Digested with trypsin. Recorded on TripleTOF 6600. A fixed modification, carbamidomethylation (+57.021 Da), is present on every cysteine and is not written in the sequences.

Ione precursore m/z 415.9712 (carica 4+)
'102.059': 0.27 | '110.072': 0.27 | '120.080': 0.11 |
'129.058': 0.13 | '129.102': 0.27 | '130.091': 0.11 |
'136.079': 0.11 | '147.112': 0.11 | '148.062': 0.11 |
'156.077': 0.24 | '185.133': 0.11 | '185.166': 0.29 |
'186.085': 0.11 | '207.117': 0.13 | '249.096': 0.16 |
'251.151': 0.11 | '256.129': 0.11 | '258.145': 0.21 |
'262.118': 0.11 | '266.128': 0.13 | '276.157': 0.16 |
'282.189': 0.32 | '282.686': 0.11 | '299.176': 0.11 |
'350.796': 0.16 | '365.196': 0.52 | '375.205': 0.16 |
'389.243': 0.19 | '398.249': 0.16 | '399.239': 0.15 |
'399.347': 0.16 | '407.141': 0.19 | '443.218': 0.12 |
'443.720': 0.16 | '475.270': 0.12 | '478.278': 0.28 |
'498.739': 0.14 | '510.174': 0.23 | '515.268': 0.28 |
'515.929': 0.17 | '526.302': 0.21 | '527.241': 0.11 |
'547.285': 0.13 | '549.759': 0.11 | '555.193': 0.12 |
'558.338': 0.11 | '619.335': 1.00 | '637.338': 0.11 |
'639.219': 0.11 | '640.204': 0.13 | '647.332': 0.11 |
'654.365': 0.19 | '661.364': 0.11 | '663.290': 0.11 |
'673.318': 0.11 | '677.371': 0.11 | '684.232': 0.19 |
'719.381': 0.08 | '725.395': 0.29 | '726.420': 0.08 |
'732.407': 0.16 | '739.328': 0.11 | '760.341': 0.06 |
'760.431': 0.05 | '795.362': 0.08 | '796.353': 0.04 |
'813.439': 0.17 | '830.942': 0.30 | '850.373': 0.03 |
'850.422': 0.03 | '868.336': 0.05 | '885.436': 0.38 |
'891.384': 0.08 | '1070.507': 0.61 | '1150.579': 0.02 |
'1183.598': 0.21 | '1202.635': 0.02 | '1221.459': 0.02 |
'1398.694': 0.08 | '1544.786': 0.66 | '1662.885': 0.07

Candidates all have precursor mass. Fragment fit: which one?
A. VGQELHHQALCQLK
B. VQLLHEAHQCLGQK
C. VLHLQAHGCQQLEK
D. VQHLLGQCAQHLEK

VQHLLGQCAQHLEK, option D. Per candidate, the matched b and y ions number 3 for A, 2 for B, 4 for C and 12 for D.

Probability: 99%
What each peak is: immonium H 110.07, y1-H2O 129.10, y1 147.11, y2-H2O 258.15, y2 276.16, int LGQ 299.18, b3 365.20, y3 389.24, y7 2+ 443.22, b4 478.28, y8-NH3 2+ 498.74, y4 526.30, y9-NH3 2+ 527.24, y5-NH3 637.34, y5 654.37, y6 725.40, precursor 2+ 830.94, y7 885.44, y9 1070.51, y10 1183.60, y13-NH3 1544.79